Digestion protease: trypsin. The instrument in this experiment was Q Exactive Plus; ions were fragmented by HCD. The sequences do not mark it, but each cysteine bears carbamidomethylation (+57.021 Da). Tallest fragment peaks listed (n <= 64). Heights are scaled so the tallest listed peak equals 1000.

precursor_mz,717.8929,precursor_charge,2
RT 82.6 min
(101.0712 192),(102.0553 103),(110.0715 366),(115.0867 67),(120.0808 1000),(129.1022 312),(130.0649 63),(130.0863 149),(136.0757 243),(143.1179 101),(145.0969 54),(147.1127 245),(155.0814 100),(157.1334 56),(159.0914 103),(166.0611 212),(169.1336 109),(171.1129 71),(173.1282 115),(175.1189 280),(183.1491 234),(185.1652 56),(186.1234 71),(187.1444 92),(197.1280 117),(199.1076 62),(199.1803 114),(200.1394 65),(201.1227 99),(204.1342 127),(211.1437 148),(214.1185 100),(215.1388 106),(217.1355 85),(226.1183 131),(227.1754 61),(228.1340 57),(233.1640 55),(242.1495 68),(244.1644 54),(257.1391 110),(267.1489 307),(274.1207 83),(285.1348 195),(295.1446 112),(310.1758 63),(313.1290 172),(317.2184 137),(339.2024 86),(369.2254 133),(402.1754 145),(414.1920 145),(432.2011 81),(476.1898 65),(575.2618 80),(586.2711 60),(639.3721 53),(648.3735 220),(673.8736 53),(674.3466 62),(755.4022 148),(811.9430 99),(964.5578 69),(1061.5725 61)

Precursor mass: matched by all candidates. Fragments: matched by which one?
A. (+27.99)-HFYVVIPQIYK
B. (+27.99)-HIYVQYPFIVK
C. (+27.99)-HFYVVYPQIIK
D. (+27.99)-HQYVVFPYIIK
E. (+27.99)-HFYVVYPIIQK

A, sequence (+27.99)-HFYVVIPQIYK. Per candidate, the matched b and y ions number 7 for A, 2 for B, 5 for C, 2 for D and 5 for E.

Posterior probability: 0.85
Peak identities: 101.0712 = imm Q, 110.0715 = imm H, 120.0808 = imm F, 129.1022 = y(1)-H2O, 130.0863 = y(1)-NH3, 136.0757 = imm Y, 147.1127 = y(1), 166.0611 = b(1), 285.1348 = a(2), 310.1758 = y(2), 313.1290 = b(2), 339.2024 = internal IPQ, 476.1898 = b(3), 575.2618 = b(4), 648.3735 = y(5)